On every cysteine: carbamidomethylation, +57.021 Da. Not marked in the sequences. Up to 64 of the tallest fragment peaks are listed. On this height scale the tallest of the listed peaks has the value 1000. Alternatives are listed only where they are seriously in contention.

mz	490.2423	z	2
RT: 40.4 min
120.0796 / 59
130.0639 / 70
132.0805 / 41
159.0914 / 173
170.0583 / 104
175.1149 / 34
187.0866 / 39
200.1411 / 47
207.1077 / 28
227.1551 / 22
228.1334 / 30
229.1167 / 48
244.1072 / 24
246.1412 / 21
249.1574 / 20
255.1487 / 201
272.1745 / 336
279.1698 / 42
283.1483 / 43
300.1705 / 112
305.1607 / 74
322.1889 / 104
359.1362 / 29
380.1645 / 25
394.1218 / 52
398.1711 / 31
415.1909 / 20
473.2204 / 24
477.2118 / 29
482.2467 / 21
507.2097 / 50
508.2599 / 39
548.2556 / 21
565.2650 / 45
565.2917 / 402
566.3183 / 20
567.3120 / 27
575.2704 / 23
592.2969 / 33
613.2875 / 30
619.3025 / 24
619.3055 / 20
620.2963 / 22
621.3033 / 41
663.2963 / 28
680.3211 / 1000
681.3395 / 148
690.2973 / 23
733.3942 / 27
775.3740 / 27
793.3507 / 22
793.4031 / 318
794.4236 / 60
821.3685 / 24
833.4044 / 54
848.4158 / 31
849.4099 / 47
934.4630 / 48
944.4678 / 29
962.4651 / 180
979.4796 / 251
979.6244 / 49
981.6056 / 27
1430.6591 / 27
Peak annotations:
120.08,immonium F
159.09,immonium W
229.12,internal-LD
244.11,internal-GW
272.17,a2
283.15,y4²⁺
300.17,b2
305.16,y2-NH3
322.19,y2
359.14,internal-DGW
415.19,b3
508.26,y3
548.26,y4-NH3
565.29,y4
663.30,y5-NH3
680.32,y5
775.37,y6-H2O
793.40,y6
979.48,prec
Top hit: WLDGWFR
Confidence: 99%
Elemental formula: C49H62N12O10
Theoretical neutral mass: 978.4712 Da
Mass error: -1.2 ppm
Observed mass: 978.470 Da
Residues the ladder does not order: F6-R7

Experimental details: The origin of the sample is Schistosoma haematobium. Digestion of the proteins employed trypsin. Tandem mass spectra were obtained on TripleTOF 5600.